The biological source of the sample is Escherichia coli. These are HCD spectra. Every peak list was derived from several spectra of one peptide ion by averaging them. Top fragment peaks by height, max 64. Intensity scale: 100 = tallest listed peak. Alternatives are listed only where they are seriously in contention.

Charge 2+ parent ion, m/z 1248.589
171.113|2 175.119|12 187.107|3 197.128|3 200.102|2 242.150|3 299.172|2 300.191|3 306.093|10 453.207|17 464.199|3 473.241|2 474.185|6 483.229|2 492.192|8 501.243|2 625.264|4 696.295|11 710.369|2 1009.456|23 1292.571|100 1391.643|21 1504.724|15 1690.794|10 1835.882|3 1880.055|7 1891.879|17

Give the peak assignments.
{"175.119": "y1", "187.107": "b2", "197.128": "internal VP", "300.191": "b3", "453.207": "y3", "696.295": "y6", "1009.456": "y9", "1292.571": "y12", "1391.643": "y13", "1504.724": "y14", "1690.794": "y15", "1891.879": "y18"}

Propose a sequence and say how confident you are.
  SVLC[Carbamidomethyl]I[Dioxidation]GGSWLVPADALEAGDYDR 99%

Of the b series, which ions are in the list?
b2 and b3.